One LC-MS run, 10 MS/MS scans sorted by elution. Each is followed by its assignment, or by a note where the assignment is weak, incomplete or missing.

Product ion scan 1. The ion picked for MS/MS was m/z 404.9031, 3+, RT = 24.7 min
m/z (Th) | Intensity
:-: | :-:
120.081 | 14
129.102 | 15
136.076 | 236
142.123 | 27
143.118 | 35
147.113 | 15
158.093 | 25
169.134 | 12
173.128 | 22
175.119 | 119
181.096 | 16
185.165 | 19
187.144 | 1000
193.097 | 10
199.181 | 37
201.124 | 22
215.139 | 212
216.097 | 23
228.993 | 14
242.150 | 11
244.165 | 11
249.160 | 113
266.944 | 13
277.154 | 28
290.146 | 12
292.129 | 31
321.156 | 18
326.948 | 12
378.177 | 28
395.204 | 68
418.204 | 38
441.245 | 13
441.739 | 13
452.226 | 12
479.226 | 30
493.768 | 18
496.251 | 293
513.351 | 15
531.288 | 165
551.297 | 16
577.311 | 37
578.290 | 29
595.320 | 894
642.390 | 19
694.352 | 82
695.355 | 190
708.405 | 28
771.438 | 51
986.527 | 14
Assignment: unassigned

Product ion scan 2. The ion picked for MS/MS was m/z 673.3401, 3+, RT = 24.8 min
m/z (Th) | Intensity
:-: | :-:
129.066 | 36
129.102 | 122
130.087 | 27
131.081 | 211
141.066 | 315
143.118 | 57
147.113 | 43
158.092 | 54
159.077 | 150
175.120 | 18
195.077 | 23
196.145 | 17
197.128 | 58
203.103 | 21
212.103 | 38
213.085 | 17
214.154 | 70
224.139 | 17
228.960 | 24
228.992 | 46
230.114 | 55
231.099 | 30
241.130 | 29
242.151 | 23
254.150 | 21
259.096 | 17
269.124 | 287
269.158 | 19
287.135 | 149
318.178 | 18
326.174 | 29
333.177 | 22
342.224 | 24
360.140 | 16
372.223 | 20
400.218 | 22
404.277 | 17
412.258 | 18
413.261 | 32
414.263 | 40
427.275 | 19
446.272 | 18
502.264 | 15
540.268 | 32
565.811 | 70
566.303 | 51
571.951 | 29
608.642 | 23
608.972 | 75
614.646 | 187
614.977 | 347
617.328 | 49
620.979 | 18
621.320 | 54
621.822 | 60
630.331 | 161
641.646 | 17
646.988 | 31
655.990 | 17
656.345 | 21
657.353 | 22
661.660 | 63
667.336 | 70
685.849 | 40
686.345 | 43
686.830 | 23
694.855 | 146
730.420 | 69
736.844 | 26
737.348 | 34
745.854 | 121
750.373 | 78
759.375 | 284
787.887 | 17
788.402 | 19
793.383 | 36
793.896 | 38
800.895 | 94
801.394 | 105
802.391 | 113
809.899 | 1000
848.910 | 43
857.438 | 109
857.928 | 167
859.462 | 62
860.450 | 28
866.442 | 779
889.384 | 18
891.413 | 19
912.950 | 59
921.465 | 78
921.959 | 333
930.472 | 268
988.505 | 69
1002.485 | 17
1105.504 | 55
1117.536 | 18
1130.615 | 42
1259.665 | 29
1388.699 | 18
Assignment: GTQLTEEEK[Methyl]EELQRGEK
How sure: probable
Share of listed intensity explained: 71%
Peaks accounted for: 129.102 = y1-H2O, 130.087 = y1-NH3, 131.081 = a2, 141.066 = b2-H2O, 147.113 = y1, 159.077 = b2, 203.103 = internal-TE-CO, 212.103 = internal-TQ-H2O, 213.085 = internal-TE-H2O, 214.154 = internal-QL-CO, 230.114 = internal-TQ, 231.099 = internal-TE, 242.151 = internal-QL, 269.124 = b3-H2O, 287.135 = b3, 333.177 = y3, 360.140 = internal-TEE, 372.223 = a4, 400.218 = b4, 565.811 = y9(2+), 621.822 = y10-NH3(2+), 630.331 = y10(2+), 667.336 = precursor-H2O(3+), 685.849 = y11-H2O(2+), 686.345 = y11-NH3(2+), 694.855 = y11(2+), 730.420 = y6, 750.373 = y12-H2O(2+), 759.375 = y12(2+), 800.895 = y13-H2O(2+), 801.394 = y13-H2O(2+) iso1, 809.899 = y13(2+), 857.438 = y14-H2O(2+), 857.928 = y14-NH3(2+), 859.462 = y7, 866.442 = y14(2+), 921.465 = y15-H2O(2+), 921.959 = y15-NH3(2+), 930.472 = y15(2+), 988.505 = y8, 1130.615 = y9, 1259.665 = y10, 1388.699 = y11

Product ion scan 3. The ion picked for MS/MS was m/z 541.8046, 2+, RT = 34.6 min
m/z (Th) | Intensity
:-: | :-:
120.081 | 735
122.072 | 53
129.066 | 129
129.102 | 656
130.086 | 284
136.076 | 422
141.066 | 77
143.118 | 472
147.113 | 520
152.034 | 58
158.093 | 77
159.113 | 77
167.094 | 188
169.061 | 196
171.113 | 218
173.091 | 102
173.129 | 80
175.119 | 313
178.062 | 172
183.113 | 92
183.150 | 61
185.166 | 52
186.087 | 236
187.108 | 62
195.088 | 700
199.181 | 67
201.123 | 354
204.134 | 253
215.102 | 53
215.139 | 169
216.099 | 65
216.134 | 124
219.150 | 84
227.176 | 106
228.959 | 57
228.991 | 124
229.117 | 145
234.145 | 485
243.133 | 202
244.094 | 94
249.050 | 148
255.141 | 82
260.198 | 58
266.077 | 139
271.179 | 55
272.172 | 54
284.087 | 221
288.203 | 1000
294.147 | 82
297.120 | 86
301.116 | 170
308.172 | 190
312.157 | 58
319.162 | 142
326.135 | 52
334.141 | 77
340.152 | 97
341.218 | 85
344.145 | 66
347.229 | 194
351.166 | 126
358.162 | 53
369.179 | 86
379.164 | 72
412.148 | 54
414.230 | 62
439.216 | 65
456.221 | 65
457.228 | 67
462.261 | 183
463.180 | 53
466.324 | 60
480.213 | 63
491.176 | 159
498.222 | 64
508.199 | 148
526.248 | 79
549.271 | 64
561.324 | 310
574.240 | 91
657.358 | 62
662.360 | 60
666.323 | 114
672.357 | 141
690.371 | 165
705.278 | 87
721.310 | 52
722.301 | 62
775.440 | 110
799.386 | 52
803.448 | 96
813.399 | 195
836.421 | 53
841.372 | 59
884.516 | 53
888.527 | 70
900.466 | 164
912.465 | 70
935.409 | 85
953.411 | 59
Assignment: GHILLMVDGK
How sure: confident
Share of listed intensity explained: 22%
Peaks accounted for: 129.102 = y1-H2O, 130.086 = y1-NH3, 147.113 = y1, 167.094 = a2, 187.108 = y2-NH3, 195.088 = b2, 204.134 = y2, 308.172 = b3, 319.162 = y3, 549.271 = y5, 662.360 = y6, 775.440 = y7, 888.527 = y8

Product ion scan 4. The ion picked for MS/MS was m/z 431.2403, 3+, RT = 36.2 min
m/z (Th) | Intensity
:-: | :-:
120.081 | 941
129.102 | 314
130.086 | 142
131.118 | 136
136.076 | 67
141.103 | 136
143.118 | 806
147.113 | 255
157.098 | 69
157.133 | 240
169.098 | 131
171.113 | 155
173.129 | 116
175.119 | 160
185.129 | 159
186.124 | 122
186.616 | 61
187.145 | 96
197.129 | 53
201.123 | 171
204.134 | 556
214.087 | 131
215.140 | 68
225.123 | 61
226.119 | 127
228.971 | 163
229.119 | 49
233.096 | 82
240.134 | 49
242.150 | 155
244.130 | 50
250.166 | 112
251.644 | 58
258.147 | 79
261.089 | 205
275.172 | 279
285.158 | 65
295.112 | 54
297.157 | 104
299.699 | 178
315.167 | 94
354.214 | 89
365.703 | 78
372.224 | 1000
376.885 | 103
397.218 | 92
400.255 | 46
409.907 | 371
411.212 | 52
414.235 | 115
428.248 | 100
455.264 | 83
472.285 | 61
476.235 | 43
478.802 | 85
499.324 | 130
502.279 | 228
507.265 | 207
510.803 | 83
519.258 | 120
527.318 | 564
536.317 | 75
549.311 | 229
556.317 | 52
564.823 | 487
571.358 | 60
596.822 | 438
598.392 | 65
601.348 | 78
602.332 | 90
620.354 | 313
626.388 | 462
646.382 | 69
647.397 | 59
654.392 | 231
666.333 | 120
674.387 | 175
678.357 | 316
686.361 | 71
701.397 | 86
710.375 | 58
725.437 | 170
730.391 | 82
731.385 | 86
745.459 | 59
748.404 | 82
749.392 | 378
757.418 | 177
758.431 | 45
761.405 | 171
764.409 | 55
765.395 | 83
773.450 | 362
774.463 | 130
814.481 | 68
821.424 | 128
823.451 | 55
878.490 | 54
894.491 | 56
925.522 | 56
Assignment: VGDK[Methyl]IVFM[Oxidation]PAGK
How sure: likely
Competing matches: VGD[Methyl]KIVFM[Oxidation]PAGK - unlikely
Localization is not certain.
Peaks accounted for for the first candidate: 120.081 = immonium F, 129.102 = a2, 130.086 = y1-NH3, 147.113 = y1, 157.098 = b2, 186.124 = y2-H2O, 186.616 = y4(2+), 204.134 = y2, 226.119 = internal-PAG, 244.130 = a3, 258.147 = y3-NH3, 275.172 = y3, 315.167 = internal-GDK[Methyl], 354.214 = y4-H2O, 372.224 = y4, 409.907 = precursor-CH4SO(3+), 414.235 = b4, 428.248 = internal-GDK[Methyl]I, 455.264 = y5-CH4SO, 478.802 = y9-CH4SO(2+), 499.324 = a5, 502.279 = y9-NH3(2+), 507.265 = internal-IVFM[Oxidation], 510.803 = y9(2+), 519.258 = y5, 527.318 = b5, 564.823 = y11-CH4SO(2+), 596.822 = y11(2+), 598.392 = a6, 602.332 = y6-CH4SO, 626.388 = b6, 666.333 = y6, 701.397 = y7-CH4SO, 745.459 = a7, 765.395 = y7, 773.450 = b7, 814.481 = y8-CH4SO, 878.490 = y8

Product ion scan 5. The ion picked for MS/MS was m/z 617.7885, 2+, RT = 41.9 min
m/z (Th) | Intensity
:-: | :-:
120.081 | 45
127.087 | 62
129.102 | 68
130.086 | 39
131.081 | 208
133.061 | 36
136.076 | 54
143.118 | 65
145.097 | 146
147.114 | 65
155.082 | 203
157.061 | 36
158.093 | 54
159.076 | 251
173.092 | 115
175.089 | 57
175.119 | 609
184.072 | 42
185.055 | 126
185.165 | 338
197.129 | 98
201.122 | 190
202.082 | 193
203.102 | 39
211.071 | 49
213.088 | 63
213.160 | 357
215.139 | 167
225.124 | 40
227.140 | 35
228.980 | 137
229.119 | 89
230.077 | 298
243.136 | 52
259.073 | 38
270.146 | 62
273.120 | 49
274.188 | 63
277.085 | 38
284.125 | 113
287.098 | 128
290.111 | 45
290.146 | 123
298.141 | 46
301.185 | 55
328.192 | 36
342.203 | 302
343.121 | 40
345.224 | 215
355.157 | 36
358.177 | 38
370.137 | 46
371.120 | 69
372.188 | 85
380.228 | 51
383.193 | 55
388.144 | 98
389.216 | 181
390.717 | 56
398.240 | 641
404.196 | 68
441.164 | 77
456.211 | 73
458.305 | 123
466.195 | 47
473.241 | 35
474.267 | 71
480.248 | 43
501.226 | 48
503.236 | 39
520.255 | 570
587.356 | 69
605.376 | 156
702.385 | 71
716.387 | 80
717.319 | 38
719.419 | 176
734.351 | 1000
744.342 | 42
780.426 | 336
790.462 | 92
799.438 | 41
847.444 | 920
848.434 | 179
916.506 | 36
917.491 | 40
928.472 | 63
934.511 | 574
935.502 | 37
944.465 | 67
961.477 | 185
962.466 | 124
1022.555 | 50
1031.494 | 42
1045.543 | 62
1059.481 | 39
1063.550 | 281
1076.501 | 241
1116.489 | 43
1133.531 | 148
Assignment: TGN[Deamidated]NLDVMVDR
How sure: possible
Competing matches: TGNN[Deamidated]LDVMVDR - possible
Localization is not certain.
Peaks accounted for for the first candidate: 131.081 = a2, 158.093 = y1-NH3, 159.076 = b2, 175.119 = y1, 273.120 = y2-NH3, 287.098 = internal-GN[Deamidated]N, 290.146 = y2, 370.137 = b4-H2O, 371.120 = b4-NH3, 372.188 = y3-NH3, 388.144 = b4, 389.216 = y3, 501.226 = b5, 503.236 = y4-NH3, 520.255 = y4, 717.319 = y6-NH3, 734.351 = y6, 847.444 = y7, 961.477 = y8, 1059.481 = y9-NH3, 1076.501 = y9, 1116.489 = y10-NH3, 1133.531 = y10

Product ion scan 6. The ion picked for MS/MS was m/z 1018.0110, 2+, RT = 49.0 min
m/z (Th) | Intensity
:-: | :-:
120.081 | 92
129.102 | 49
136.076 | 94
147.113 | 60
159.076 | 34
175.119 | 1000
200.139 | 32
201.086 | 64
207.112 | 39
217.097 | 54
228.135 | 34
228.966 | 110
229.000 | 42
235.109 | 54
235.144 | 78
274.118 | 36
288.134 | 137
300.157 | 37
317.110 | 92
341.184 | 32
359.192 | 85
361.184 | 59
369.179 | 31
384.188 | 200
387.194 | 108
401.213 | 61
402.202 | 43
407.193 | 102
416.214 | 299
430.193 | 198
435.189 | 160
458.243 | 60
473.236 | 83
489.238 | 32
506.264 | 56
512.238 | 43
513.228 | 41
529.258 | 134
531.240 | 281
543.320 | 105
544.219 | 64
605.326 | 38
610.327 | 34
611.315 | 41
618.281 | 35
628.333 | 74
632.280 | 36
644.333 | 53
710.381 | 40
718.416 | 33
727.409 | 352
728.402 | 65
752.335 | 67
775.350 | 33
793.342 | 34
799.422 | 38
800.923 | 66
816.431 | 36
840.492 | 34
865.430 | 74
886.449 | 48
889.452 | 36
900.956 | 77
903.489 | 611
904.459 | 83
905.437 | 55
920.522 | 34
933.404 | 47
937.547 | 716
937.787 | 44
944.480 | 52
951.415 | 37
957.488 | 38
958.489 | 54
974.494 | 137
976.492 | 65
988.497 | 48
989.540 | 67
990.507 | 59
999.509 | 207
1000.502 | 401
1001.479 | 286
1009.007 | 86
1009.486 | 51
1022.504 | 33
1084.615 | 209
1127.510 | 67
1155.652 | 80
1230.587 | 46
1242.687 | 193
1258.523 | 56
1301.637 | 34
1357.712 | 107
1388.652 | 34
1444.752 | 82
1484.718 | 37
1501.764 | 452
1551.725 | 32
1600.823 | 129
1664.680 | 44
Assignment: FSAEVGSDSAFPLPSPK[Methyl]ER
How sure: likely
Competing matches: FSAEVGSDSAFPLPSPKE[Methyl]R - unlikely
Localization is not certain.
Peaks accounted for for the first candidate: 120.081 = immonium F, 159.076 = internal-SA, 175.119 = y1, 201.086 = internal-AE, 207.112 = a2, 217.097 = b2-H2O, 235.109 = b2, 288.134 = b3-H2O, 300.157 = internal-AEV, 407.193 = a4, 435.189 = b4, 543.320 = y4, 710.381 = y6-NH3, 727.409 = y6, 793.342 = b8, 800.923 = y15(2+), 840.492 = y7, 865.430 = y16(2+), 900.956 = y17(2+), 920.522 = y8-NH3, 933.404 = b10-H2O, 937.547 = y8, 944.480 = y18(2+), 951.415 = b10, 1009.007 = precursor-H2O(2+), 1009.486 = precursor-NH3(2+), 1084.615 = y9, 1155.652 = y10, 1242.687 = y11, 1357.712 = y12, 1444.752 = y13, 1484.718 = y14-NH3, 1501.764 = y14, 1600.823 = y15

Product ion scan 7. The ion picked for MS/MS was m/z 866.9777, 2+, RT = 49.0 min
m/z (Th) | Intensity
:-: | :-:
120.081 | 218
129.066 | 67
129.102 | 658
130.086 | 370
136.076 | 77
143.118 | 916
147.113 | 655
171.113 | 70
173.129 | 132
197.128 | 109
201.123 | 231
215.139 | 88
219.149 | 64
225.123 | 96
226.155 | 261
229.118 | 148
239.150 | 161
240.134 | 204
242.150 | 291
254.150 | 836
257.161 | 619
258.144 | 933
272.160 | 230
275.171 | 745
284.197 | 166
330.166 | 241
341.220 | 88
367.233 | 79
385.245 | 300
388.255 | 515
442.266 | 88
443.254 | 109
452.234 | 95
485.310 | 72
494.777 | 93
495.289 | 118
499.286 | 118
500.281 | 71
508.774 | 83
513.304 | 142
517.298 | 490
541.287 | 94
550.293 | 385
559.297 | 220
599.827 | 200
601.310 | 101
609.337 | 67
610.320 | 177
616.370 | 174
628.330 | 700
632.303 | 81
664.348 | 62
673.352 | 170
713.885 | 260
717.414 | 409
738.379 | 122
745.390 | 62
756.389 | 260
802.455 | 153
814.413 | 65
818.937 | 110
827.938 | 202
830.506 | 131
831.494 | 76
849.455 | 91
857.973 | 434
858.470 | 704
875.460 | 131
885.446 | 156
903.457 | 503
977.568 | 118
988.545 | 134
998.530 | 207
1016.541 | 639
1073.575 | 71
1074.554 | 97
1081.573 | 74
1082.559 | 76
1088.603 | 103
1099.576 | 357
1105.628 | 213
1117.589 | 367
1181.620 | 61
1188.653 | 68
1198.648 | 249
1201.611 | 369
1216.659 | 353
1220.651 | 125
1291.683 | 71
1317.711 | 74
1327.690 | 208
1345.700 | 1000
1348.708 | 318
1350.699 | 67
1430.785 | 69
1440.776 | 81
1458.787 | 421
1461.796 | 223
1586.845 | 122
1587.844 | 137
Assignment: EK[Methyl]LGADQFITVEIQK
How sure: probable
Share of listed intensity explained: 85%
Peaks accounted for: 120.081 = immonium F, 129.066 = internal-GA, 129.102 = y1-H2O, 130.086 = y1-NH3, 143.118 = internal-LG-CO, 147.113 = y1, 171.113 = internal-LG, 173.129 = internal-TV-CO, 197.128 = internal-IT-H2O, 201.123 = internal-TV, 215.139 = internal-IT, 229.118 = internal-VE, 242.150 = internal-IQ, 254.150 = b2-H2O, 257.161 = y2-H2O, 258.144 = y2-NH3, 272.160 = b2, 275.171 = y2, 330.166 = internal-TVE, 367.233 = b3-H2O, 385.245 = b3, 388.255 = y3, 442.266 = b4, 452.234 = b8(2+), 485.310 = a5, 495.289 = b5-H2O, 499.286 = y4-H2O, 508.774 = b9(2+), 513.304 = b5, 517.298 = y4, 550.293 = b10-H2O(2+), 559.297 = b10(2+), 599.827 = b11-H2O(2+), 610.320 = b6-H2O, 616.370 = y5, 628.330 = b6, 664.348 = b12-H2O(2+), 673.352 = b12(2+), 717.414 = y6, 738.379 = b7-H2O, 756.389 = b7, 802.455 = y14(2+), 830.506 = y7, 857.973 = precursor-H2O(2+), 858.470 = precursor-NH3(2+), 875.460 = a8, 885.446 = b8-H2O, 903.457 = b8, 977.568 = y8, 988.545 = a9, 998.530 = b9-H2O, 1016.541 = b9, 1088.603 = y9-NH3, 1099.576 = b10-H2O, 1105.628 = y9, 1117.589 = b10, 1198.648 = b11-H2O, 1216.659 = b11, 1220.651 = y10, 1291.683 = y11, 1317.711 = a12, 1327.690 = b12-H2O, 1345.700 = b12, 1348.708 = y12, 1430.785 = a13, 1440.776 = b13-H2O, 1458.787 = b13, 1461.796 = y13, 1586.845 = b14, 1587.844 = b14 iso1

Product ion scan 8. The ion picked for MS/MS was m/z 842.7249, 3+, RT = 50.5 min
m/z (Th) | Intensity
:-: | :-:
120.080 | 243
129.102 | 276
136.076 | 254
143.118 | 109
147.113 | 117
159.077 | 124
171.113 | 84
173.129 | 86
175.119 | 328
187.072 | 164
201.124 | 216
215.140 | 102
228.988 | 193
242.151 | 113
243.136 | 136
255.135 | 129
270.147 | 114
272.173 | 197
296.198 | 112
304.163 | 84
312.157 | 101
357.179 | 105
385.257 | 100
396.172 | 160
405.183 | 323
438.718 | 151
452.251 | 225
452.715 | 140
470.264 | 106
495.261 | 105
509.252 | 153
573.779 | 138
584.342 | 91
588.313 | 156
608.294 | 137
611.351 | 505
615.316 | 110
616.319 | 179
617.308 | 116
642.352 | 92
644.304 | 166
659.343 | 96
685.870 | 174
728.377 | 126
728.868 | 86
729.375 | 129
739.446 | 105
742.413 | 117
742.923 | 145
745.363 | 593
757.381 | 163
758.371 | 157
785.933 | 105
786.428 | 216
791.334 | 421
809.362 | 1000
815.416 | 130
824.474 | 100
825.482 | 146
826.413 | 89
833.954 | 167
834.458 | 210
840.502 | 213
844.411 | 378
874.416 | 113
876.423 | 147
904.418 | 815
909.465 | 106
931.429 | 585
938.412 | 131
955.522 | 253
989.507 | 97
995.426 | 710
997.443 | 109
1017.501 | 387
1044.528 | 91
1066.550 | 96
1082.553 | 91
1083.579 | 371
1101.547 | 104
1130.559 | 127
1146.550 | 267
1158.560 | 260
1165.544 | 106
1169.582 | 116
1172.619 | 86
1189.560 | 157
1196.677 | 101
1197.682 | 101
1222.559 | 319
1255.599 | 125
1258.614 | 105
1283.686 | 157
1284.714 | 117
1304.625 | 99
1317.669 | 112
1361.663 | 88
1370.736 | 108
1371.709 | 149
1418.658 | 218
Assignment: no peptide assigned

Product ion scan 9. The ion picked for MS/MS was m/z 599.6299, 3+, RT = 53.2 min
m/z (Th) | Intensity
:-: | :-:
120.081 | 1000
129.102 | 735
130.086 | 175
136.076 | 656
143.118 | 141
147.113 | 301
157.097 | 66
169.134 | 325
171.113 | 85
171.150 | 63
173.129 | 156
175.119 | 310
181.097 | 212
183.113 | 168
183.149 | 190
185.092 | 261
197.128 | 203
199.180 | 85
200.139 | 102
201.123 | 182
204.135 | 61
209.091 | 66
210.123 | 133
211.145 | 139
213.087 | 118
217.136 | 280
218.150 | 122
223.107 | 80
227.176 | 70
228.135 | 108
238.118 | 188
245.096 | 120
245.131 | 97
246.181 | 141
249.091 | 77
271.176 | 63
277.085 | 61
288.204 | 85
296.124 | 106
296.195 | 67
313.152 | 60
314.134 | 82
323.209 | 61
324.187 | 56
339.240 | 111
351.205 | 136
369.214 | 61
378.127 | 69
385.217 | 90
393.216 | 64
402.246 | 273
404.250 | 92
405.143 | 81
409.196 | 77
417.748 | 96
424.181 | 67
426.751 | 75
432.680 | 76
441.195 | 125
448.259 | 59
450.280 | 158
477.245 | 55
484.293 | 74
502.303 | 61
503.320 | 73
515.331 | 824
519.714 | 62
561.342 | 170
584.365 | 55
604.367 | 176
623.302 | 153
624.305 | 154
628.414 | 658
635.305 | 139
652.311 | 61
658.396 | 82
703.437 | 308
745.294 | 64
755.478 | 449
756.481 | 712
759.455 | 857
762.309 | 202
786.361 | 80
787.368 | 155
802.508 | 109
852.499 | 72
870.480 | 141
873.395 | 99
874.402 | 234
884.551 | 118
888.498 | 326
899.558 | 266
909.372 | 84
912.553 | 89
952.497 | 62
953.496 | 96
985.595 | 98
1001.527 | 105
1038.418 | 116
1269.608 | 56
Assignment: none found

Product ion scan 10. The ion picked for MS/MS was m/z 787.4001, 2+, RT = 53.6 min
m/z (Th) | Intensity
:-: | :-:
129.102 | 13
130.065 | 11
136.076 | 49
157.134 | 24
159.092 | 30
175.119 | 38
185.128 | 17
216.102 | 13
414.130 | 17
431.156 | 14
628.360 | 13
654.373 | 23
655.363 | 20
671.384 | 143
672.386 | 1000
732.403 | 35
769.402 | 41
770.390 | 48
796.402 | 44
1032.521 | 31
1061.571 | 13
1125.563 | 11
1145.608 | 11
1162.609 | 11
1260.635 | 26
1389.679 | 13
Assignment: AIYTN[Deamidated]TIPITM[Oxidation]YR
How sure: possible
Peaks accounted for: 136.076 = immonium Y, 157.134 = a2, 175.119 = y1, 185.128 = b2, 732.403 = y6-CH4SO, 796.402 = y6, 1125.563 = y9, 1162.609 = y10-CH4SO, 1389.679 = y11

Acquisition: Conditions of this sample: organism: Metallosphaera javensis; material: whole cells; treatment: none (host monoculture). Protein digestion was performed with trypsin. MS/MS on Orbitrap Exploris 480, fragmentation by HCD.